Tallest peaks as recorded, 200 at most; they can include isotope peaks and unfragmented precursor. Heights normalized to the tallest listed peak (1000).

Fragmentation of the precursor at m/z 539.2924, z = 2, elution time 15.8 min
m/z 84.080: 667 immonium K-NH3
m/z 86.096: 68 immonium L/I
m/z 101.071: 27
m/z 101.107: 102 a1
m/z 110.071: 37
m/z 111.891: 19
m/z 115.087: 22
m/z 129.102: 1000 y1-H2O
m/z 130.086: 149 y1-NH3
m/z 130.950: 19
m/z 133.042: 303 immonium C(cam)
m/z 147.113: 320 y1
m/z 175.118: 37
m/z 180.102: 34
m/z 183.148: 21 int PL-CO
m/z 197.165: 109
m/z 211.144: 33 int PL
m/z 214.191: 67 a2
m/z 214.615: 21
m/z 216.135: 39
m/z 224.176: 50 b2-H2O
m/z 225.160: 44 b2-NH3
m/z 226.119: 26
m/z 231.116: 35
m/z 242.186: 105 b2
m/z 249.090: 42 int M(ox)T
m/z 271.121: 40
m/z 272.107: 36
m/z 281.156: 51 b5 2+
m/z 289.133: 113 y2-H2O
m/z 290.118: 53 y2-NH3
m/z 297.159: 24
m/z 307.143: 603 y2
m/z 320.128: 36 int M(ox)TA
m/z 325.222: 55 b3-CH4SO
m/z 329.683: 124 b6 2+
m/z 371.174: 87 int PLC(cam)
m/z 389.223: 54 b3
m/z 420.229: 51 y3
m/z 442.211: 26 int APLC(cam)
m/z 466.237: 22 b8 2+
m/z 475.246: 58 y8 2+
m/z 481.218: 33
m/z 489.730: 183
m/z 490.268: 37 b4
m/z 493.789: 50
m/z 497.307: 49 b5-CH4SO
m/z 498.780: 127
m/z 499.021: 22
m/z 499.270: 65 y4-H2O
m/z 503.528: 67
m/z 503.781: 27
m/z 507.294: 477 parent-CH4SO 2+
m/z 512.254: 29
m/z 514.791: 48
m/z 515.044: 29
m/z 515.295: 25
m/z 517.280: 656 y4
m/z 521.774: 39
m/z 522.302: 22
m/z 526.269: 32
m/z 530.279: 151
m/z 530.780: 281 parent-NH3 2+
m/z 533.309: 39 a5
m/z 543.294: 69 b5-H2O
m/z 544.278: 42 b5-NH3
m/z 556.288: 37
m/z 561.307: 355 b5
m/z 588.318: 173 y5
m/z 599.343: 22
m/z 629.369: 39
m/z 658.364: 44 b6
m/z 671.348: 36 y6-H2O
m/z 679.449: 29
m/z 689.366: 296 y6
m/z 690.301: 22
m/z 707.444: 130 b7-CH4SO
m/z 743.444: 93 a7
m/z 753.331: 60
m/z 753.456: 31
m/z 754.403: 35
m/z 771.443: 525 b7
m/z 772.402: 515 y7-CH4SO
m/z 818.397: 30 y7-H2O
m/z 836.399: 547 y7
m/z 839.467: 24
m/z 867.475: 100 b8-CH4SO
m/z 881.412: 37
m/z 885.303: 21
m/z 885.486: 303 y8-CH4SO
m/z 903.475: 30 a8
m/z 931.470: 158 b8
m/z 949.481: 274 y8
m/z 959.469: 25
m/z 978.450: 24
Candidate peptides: {"KIM(ox)TAPLC(cam)K": "firm"}
Modified residues: oxidation on M3 and carbamidomethylation on C8
Chemical formula: C46H84N12O13S2
Matched intensity: 84%
Backbone bonds with an ion: 8 of 8
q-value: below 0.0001
From protein: Ribosomal protein RPL26 (RPL26, A0A125YI80)
Position in protein: 28-36
Observed mass: 1076.570 Da
Order not fixed by the main ion series: none

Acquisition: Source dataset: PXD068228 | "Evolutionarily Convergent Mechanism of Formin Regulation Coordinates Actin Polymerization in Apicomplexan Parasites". Species: Toxoplasma gondii ME49. Sample conditions: strain: ME49; extract: in-gel tryptic digest. Proteins were proteolysed with trypsin. Instrument for these spectra: Orbitrap Eclipse.